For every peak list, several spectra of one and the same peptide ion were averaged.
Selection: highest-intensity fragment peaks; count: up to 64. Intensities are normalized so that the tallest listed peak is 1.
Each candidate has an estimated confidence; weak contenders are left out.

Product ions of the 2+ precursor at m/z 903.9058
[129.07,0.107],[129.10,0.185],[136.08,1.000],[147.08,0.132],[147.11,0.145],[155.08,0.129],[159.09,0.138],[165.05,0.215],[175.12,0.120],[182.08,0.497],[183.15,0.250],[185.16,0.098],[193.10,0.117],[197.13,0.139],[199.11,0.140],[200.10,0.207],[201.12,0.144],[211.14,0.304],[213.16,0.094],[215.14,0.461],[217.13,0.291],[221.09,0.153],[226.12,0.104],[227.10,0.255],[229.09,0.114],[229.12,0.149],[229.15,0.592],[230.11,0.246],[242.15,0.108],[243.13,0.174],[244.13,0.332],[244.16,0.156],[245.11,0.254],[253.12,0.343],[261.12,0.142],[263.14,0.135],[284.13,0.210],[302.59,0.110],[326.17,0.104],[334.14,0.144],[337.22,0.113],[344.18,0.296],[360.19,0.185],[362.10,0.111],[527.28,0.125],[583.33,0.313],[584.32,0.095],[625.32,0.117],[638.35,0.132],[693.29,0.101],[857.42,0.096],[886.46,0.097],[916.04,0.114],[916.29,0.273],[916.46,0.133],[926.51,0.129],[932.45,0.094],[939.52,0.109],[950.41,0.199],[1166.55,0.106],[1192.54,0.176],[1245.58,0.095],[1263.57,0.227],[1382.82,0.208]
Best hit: FGEMEVWALEAYGAAY
Certainty: 90%
Modifications: none
Molecular formula: C85H115N17O25S
Calculated monoisotopic mass: 1805.7971 Da
Backbone bonds with an ion: 7 of 15
Protein: DNA-directed RNA polymerase subunit beta (rpoB, P0A8V2)
Protein positions: 1270-1285
Taxon: Escherichia coli
Residues whose order the peaks leave open: F1-E3, M4-V6, W7-A8, L9-E10, Y12-A14
Identified fragments:
136.08: Imm-Y
182.08: y1
253.12: y2
1263.57: b11
200.10: internal-GAA
950.41: b8
1192.54: b10
334.14: b3
159.09: Imm-W
693.29: b6
857.42: y8
1245.58: b11-H2O

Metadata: Organism(s): Escherichia coli. These are HCD spectra.